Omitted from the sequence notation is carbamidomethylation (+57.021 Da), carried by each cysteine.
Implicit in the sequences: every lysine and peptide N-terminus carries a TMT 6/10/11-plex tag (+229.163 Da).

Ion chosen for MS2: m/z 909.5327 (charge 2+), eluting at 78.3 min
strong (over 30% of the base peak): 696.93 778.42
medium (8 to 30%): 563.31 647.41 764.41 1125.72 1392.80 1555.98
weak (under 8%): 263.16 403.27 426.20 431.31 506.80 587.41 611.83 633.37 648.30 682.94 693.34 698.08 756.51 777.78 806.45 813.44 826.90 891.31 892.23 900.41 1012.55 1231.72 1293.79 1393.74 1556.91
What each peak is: y2 +PF = 263.16; y3 +Y = 426.20; y6 +PAV = 693.34; y7 +L = 806.45; b1 +K = 587.41; b3 +PE = 813.44; b5 +AQ = 1012.55; b6 +L = 1125.72; b6++ = 563.31; b8 +PA = 1293.79; b8++ = 647.41; b9 +V = 1392.80; b9++ = 696.93; b10 +Y = 1555.98; b10++ = 778.42; b11++ +P = 826.90; b9 M+1 = 1393.74; b10 M+1 = 1556.91
Best match: KPEAQLPAVYPF
P(correct): 99%
Other candidates: none in contention
Matched intensity: 87%
Bonds covered: 8 of 11
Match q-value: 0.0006
Protein match: Ras GTPase-activating-like protein IQGAP2 (Iqgap2, Q3UQ44)
Location: 328-339
Protein's organism: Mus musculus
Stretches of unproven order: P2-E3, A4-Q5, P7-A8

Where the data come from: This one is from Mus musculus. Sample conditions: material: liver; strain: Collaborative Cross inbred strains (mixed); mixed: 10 Collaborative Cross mice of both sexes plus pooled reference channel. The proteins had been digested by trypsin. Setup: Orbitrap Fusion Lumos, CID. Fragment m/z values are accurate only to about 0.5.